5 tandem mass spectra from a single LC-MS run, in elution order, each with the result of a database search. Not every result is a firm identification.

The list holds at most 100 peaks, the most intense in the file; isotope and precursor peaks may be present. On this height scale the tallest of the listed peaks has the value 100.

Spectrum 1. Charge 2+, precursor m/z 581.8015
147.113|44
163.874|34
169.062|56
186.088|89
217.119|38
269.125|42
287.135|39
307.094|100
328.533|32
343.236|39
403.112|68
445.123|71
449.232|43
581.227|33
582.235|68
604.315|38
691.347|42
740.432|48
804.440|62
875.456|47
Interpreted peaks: y(1) +K at 147.113, y(3) +PV at 343.236, y(5) +NM(+15.99) at 604.315, y(6) +S at 691.347, y(7) +L at 804.440, y(8) +A at 875.456, b(2) +GQ at 186.088, b(3) +T at 287.135, y(7)-CH4SO at 740.432, b(2)-NH3 at 169.062, b(3)-H2O at 269.125
Matches:
* GQTALSNM(+15.99)PVK with an M+1 precursor	0.99

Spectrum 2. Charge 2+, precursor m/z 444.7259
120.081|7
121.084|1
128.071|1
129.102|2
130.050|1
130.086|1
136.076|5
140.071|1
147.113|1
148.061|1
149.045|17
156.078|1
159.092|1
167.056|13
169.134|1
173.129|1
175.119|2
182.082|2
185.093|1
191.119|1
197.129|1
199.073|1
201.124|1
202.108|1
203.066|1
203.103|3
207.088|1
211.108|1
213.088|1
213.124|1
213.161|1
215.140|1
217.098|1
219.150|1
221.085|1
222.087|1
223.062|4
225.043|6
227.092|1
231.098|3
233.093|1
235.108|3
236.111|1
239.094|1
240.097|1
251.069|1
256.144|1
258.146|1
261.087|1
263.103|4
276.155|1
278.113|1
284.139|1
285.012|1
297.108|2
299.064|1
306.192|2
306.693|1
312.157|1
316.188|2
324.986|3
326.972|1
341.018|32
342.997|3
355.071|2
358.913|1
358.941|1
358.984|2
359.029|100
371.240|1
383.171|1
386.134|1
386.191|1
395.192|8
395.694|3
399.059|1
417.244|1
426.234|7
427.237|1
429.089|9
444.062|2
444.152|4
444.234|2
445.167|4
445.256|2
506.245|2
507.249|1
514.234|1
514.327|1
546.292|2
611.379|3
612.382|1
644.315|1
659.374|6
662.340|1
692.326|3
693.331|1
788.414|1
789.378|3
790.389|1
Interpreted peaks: y(1) +K at 147.113, y(2) +E at 276.155, y(4) +TE at 506.245, y(5) +W at 692.326, y(6) +P at 789.378, y(6) 2+ at 395.192, b(2) +VP at 197.129, y(1)-H2O at 129.102, y(1)-NH3 at 130.086, y(2)-H2O at 258.146, y(6)-H2O 2+ at 386.191, a(2) at 169.134, W immonium at 159.092, y(6) 2+ 13C at 395.694, y(4) 13C at 507.249, y(5) 13C at 693.331
Matches:
* VPWTEEK	0.70
* something unlisted	0.30

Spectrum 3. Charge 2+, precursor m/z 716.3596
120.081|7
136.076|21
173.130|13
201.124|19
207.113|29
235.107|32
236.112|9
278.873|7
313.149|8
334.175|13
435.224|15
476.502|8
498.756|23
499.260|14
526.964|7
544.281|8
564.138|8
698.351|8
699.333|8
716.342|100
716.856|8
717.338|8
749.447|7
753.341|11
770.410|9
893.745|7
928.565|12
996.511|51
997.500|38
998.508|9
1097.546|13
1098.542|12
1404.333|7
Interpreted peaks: y(8) at 770.410, y(10) +PE at 996.511, y(10) 2+ at 498.756, y(11) +T at 1097.546, b(2) +AY at 235.107, b(3) +V at 334.175, b(4) +T at 435.224, a(2) at 207.113, VT-CO internal at 173.130, VT internal at 201.124, Y immonium at 136.076, b(2) 13C at 236.112, y(10) 2+ 13C at 499.260, y(11) 13C at 1098.542
Matches:
* AYVTPEGPATEAPK with an M+1 precursor	0.75
* something unlisted	0.25

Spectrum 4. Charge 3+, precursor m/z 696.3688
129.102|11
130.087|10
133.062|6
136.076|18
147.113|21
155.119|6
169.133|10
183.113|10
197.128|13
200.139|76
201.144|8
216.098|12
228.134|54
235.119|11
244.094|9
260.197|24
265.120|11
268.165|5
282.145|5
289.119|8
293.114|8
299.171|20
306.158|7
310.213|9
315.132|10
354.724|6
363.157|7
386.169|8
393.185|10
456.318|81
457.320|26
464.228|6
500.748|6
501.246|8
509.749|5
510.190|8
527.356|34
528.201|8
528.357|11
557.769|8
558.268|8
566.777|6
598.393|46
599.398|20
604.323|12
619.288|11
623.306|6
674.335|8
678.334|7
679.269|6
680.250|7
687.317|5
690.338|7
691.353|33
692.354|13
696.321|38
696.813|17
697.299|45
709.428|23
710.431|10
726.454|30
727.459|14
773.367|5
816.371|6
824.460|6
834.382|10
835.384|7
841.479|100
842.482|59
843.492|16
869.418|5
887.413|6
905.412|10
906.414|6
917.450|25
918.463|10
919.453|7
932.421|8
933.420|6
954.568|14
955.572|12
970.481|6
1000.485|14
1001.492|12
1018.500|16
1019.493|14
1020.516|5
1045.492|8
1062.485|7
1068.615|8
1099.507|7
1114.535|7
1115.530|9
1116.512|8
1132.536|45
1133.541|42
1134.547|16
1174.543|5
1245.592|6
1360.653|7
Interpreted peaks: y(1) +K at 147.113, y(2) +L at 260.197, y(4) +PV at 456.318, y(5) +A at 527.356, y(6) +A at 598.393, y(7) +Q at 726.454, y(8) +D at 841.479, y(9) +I at 954.568, y(10) +N at 1068.615, b(2) +NL at 228.134, b(3) +A at 299.171, b(6) +PHA at 604.323, b(7) +S at 691.353, b(9) +PE at 917.450, b(10) +T at 1018.500, b(10) 2+ at 509.749, b(11) +N at 1132.536, b(11) 2+ at 566.777, b(12) 2+ +I at 623.306, b(13) +D at 1360.653, b(19) 2+ at 970.481, y(1)-H2O at 129.102, y(1)-NH3 at 130.087, y(7)-NH3 at 709.428, y(8)-NH3 at 824.460, b(3)-NH3 at 282.145, b(7)-NH3 at 674.335, b(10)-H2O at 1000.485, b(10)-H2O 2+ at 500.748, b(10)-NH3 2+ at 501.246, b(11)-H2O at 1114.535, b(11)-NH3 at 1115.530, b(11)-H2O 2+ at 557.769, b(11)-NH3 2+ at 558.268, a(2) at 200.139, PV-CO internal at 169.133, PV internal at 197.128, TN internal at 216.098, PH internal at 235.119, DQ internal at 244.094, APV internal at 268.165, APH internal at 306.158, PVL internal at 310.213, DQA internal at 315.132, DQAA internal at 386.169, PHASPE internal at 619.288, a(2) 13C at 201.144, y(4) 13C at 457.320, y(5) 13C at 528.357, y(6) 13C at 599.398, b(7) 13C at 692.354, y(7)-NH3 13C at 710.431, y(7) 13C at 727.459, y(8) 13C at 842.482, y(8) 13C2 at 843.492, y(9) 13C at 955.572, b(10)-H2O 13C at 1001.492, b(11) 13C at 1133.541, b(11) 13C2 at 1134.547
Matches:
* NLAPHASPETNIDQAAPVLK with an M+1 precursor	0.99

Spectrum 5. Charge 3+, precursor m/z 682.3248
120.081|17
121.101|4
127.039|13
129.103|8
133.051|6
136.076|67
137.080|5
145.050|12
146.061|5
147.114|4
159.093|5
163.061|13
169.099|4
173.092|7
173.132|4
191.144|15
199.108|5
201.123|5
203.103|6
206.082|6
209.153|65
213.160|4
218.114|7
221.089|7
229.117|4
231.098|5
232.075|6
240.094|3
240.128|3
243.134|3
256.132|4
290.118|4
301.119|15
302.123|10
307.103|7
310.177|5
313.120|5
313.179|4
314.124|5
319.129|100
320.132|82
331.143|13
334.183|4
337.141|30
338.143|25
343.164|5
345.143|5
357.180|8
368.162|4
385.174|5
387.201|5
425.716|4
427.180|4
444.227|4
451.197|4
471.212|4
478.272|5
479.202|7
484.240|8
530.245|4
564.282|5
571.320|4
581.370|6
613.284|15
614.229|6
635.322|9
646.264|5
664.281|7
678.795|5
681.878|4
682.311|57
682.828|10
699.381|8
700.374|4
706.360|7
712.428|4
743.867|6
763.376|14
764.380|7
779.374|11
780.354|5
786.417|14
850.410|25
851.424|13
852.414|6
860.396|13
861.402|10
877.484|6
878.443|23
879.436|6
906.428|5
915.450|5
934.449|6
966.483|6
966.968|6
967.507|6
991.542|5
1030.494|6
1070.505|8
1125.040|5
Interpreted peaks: y(3) +EM(+15.99)R at 451.197, y(4) +L at 564.282, y(5) +A at 635.322, y(6) +A at 706.360, y(7) +G at 763.376, y(8) +S at 850.410, y(8) 2+ at 425.716, y(10) +GY at 1070.505, y(17) 2+ at 906.428, b(2) +C(+57.02)A at 232.075, b(3) +V at 331.143, b(4) +L at 444.227, b(8) at 860.396, b(10) +LG at 1030.494, y(3)-CH4SO at 387.201, y(5)-CH4SO at 571.320, y(7)-CH4SO at 699.381, y(8)-CH4SO at 786.417, Y immonium at 136.076, Y immonium 13C at 137.080, y(7) 13C at 764.380, b(8) 13C at 861.402
Matches:
* C(+57.02)AVLTAEDLGYSGAALEM(+15.99)R with an M+2 precursor	0.99

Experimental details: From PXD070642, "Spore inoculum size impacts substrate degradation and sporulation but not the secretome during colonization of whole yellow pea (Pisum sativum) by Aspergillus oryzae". The study covers Lathyrus oleraceus and Aspergillus oryzae RIB40. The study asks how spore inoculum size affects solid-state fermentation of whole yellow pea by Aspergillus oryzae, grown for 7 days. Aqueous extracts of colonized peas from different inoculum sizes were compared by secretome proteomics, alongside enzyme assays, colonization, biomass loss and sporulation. Aqueous extracts of colonized peas; SDC lysis, TCEP/CAA reduction-alkylation, Lys-C/trypsin digestion, C18 cleanup; nanoLC C18 85 min gradient, Orbitrap Exploris 480 DDA HCD, technical triplicates. Experimental condition: material: aqueous extract of colonized pea; time: 7 days; medium: whole yellow pea (solid-state fermentation). enzyme=trypsin. The instrument was Orbitrap Exploris 480.